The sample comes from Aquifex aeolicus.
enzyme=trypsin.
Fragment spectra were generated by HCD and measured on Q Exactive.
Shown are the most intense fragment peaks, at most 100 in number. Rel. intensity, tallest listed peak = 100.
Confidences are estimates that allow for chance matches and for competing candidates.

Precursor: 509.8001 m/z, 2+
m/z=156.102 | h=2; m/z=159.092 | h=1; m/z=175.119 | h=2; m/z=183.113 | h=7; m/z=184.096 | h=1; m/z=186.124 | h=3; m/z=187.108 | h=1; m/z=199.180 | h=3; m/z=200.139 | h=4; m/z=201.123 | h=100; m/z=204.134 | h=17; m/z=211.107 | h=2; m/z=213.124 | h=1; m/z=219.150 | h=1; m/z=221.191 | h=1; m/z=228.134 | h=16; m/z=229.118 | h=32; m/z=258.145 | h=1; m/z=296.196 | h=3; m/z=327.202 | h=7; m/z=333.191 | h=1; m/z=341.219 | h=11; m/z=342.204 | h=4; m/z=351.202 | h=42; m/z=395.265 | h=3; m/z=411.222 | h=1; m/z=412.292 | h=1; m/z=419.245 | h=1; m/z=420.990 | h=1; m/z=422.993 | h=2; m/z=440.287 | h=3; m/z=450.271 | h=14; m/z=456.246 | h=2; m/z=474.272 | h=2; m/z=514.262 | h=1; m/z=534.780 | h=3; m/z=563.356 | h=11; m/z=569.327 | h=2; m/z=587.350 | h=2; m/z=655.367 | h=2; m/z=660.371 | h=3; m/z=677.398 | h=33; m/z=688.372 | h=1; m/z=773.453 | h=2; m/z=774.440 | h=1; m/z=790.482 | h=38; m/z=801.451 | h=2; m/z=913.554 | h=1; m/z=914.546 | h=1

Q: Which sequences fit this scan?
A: DLLNLVFGK - high, 99%

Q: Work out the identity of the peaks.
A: [(204.134, "y2"), (351.202, "y3"), (450.271, "y4"), (563.356, "y5"), (677.398, "y6"), (790.482, "y7"), (229.118, "b2"), (342.204, "b3"), (456.246, "b4"), (569.327, "b5"), (186.124, "y2-H2O"), (187.108, "y2-NH3"), (333.191, "y3-H2O"), (660.371, "y6-NH3"), (773.453, "y7-NH3"), (211.107, "b2-H2O"), (201.123, "a2"), (200.139, "LN-CO internal"), (228.134, "LN internal"), (327.202, "NLV internal"), (341.219, "LLN internal"), (440.287, "LNLV internal"), (474.272, "NLVF internal")]

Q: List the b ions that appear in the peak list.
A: b2, b3, b4 and b5.

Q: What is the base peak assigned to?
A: The annotation at m/z 201.123 is a2, which stands for the first 2 residues (DL), charge 1+, minus CO.

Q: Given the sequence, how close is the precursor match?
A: Theory gives m/z 509.8002; the error is then -0.2 ppm.

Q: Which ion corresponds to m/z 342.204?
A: That peak, m/z 342.204, is b3: the first 3 residues (DLL), charge 1+.